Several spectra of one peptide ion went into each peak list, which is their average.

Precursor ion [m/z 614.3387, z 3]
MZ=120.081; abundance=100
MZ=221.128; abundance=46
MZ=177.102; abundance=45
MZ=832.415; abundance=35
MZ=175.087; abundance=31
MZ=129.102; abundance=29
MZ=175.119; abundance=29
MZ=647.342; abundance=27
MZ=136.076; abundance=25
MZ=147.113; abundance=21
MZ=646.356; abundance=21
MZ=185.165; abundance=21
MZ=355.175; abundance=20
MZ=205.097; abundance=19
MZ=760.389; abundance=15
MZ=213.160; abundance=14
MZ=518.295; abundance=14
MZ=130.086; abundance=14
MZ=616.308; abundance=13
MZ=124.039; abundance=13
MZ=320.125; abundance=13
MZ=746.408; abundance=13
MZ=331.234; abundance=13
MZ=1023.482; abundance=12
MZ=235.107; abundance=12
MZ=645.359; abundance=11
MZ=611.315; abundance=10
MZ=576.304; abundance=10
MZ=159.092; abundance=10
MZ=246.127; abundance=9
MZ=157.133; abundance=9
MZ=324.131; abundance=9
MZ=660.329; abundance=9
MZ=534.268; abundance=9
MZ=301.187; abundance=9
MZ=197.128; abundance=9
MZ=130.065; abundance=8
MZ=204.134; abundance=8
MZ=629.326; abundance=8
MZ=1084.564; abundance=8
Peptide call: VILLNEQGEVVAAQTEK
Confidence: fairly confident
Matched intensity: 22% | Cleavages seen: 5 of 16 | Protein match: Xylulose kinase (xylB, P09099) | Residues: 14-30 | Residues whose order the peaks leave open: V1-I2, L3-V10, A13-E16
Assignments: 129.102: y1-H2O+ | 130.065: y2-NH3++ | 130.086: y1-NH3+ | 147.113: y1+ | 185.165: a2+ | 213.160: b2+ | 576.304: y5+ | 629.326: y6-H2O+ | 647.342: y6+ | 746.408: y7+

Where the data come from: This sample is of Escherichia coli origin. Note that fragmentation was by HCD.